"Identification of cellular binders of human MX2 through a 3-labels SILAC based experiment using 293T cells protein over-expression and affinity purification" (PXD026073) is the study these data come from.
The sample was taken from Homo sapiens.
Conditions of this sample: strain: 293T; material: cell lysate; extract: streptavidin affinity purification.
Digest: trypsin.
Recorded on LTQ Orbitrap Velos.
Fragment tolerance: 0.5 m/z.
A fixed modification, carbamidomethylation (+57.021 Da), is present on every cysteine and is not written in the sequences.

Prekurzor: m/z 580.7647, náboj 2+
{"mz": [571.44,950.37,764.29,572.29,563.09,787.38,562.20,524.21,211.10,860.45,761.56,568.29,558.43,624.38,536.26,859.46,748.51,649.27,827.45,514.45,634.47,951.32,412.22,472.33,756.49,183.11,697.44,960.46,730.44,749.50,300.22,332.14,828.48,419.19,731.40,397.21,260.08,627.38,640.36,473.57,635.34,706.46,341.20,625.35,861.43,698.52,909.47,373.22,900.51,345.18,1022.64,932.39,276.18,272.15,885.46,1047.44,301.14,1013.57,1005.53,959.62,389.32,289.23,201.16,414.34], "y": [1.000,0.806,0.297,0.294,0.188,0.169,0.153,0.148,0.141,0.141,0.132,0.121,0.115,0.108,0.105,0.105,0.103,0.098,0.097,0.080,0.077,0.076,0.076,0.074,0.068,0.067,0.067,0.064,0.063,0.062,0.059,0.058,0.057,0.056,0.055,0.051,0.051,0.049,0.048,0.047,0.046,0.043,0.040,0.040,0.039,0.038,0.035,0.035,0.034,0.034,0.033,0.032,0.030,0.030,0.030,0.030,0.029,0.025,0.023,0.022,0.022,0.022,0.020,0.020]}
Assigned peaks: no ion series assigned
Likeliest peptide: no confident match
Neutral mass: 1159.515 Da